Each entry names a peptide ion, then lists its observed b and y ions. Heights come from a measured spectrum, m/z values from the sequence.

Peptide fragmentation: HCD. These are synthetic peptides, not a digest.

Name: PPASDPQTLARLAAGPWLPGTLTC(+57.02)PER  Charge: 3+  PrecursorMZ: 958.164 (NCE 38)
```text
'175.119': 49 y1
'195.113': 16 b2
'266.150': 12 b3
'353.182': 11 b4
'401.214': 22 y3
'468.209': 54 b5
'515.753': 3 y9++
'561.245': 12 y4
'567.799': 3 b11++
'659.859': 1 b13++
'662.293': 14 y5
'693.320': 2 b7
'723.889': 4 b15++
'772.415': 2 b16++
'775.377': 11 y6
'794.368': 2 b8
'865.455': 4 b17++
'876.424': 7 y7
'907.452': 1 b9
'933.446': 20 y8
'948.001': 2 y17++
'983.520': 3 y18++
'1030.499': 100 y9
'1040.062': 3 y19++
'1090.586': 4 y20++
'1143.583': 9 y10
'1154.615': 2 y21++
'1203.142': 62 y22++
'1260.655': 1 y23++
'1304.171': 2 y24++
'1329.662': 4 y11
'1339.690': 4 y25++
'1388.216': 6 y26++
'1426.715': 6 y12
'1483.736': 9 y13
'1554.773': 6 y14
'1625.810': 5 y15
'1738.895': 4 y16
```

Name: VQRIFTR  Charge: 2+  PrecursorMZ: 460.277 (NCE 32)
```text
'175.119': 100 y1
'228.134': 34 b2
'276.167': 18 y2
'346.714': 18 y5++
'373.221': 2 b6++
'384.235': 36 b3
'410.743': 19 y6++
'423.235': 43 y3
'497.319': 15 b4
'536.319': 77 y4
'644.388': 38 b5
'692.420': 5 y5
'745.436': 33 b6
```

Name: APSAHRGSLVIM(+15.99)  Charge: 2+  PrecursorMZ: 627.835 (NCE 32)
```text
'166.053': 100 y1
'169.097': 7 b2
'256.129': 6 b3
'279.137': 54 y2
'327.166': 3 b4
'378.206': 3 y3
'382.694': 8 b8++
'439.236': 34 b9++
'464.225': 2 b5
'488.770': 48 b10++
'545.312': 11 b11++
'592.316': 14 y11++
'620.326': 5 b6
'764.380': 4 b8
'791.444': 5 y7
'877.464': 25 b9
'928.503': 8 y8
'976.532': 55 b10
'999.540': 3 y9
'1086.572': 12 y10
'1089.616': 17 b11
```

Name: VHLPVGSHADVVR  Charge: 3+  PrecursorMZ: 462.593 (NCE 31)
```text
'175.119': 16 y1
'237.135': 71 b2
'348.693': 12 y6++
'350.219': 34 b3
'373.256': 12 y3
'392.209': 2 y7++
'420.720': 22 y8++
'470.254': 18 y9++
'488.283': 13 y4
'507.262': 2 b10++
'518.780': 100 y10++
'559.320': 28 y5
'575.322': 28 y11++
'696.379': 11 y6
'783.411': 7 y7
'840.432': 48 y8
'939.501': 18 y9
'1036.553': 9 y10
```